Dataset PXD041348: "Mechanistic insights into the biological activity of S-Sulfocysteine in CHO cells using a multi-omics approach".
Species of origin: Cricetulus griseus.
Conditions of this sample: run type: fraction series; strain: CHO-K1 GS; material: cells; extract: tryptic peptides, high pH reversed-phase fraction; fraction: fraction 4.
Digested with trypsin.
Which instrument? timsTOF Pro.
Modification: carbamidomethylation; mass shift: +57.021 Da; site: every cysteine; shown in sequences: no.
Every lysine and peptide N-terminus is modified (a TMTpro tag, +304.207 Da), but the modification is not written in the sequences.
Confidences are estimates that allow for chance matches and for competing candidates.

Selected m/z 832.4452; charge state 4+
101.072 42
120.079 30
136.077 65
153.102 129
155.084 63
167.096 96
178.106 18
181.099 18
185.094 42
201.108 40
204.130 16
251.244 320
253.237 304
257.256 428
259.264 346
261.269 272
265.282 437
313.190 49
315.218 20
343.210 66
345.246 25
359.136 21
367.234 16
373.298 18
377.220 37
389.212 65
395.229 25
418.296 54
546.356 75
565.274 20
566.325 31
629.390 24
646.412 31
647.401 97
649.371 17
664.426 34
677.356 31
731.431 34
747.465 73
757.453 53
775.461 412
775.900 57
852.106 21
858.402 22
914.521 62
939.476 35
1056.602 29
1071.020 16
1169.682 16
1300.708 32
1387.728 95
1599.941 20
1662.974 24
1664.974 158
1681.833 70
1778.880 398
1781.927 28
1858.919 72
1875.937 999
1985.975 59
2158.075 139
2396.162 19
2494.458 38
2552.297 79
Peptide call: LQTQPPSLPGQPPMYSGTIDCFRK, confident
PTMs: only the fixed ones
Formula: C136[13C]14H238N34[15N]4O42S2
Calculated monoisotopic mass: 3325.7448 Da
Bond coverage: 13 of 23
Order not fixed by the main ion series: P5-S7, P9-Q11, G17-D20, C21-K24
Peak assignments:
| m/z | ion |
|---|---|
| 101.072 | imm(Q) |
| 120.079 | imm(F) |
| 136.077 | imm(Y) |
| 395.229 | internal PPSL |
| 418.296 | b(1)+ |
| 546.356 | b(2)+ |
| 629.390 | b(3)-H2O+ |
| 647.401 | b(3)+ |
| 747.465 | a(4)+ |
| 757.453 | b(4)-H2O+ |
| 775.461 | b(4)+ |
| 775.900 | y(10)++ |
| 914.521 | y(4)+ |
| 1056.602 | b(7)+ |
| 1071.020 | y(16)-NH3++ |
| 1169.682 | b(8)+ |
| 1300.708 | y(8)+ |
| 1387.728 | y(9)+ |
| 1681.833 | y(11)+ |
| 1778.880 | y(12)+ |
| 1858.919 | y(13)-NH3+ |
| 1875.937 | y(13)+ |
| 1985.975 | y(14)-H2O+ |
| 2158.075 | y(16)+ |
| 2552.297 | y(20)+ |